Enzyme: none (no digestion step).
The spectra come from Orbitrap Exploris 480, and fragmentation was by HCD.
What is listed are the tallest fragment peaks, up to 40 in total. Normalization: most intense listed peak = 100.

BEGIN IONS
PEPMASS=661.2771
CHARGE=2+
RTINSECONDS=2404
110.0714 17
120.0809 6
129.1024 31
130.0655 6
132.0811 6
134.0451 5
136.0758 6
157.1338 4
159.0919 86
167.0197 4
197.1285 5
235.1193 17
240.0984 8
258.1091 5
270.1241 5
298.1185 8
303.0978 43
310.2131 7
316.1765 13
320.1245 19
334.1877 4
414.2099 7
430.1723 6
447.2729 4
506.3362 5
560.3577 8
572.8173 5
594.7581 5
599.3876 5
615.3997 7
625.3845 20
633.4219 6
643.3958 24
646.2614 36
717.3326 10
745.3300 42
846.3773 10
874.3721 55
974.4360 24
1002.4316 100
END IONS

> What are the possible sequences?
RAADCEVEQWD
Conf.: 99%
Other possibilities: nothing close

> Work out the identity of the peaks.
y1 at 134.0451 | y2 at 320.1245 | b4 at 414.2099 | b6 at 646.2614 | b7 at 745.3300 | b8 at 874.3721 | b9 at 1002.4316 | b10^2+ at 594.7581 | y3-18 at 430.1723 | a7 at 717.3326 | a8 at 846.3773 | a9 at 974.4360 | internal EQ-18 at 240.0984 | internal EQ at 258.1091 | imm. W at 159.0919

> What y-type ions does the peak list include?
y1 and y2.

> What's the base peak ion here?
The ion at m/z 1002.4316 is b9, corresponding to the first 9 residues (RAADCEVEQ), charge 1+.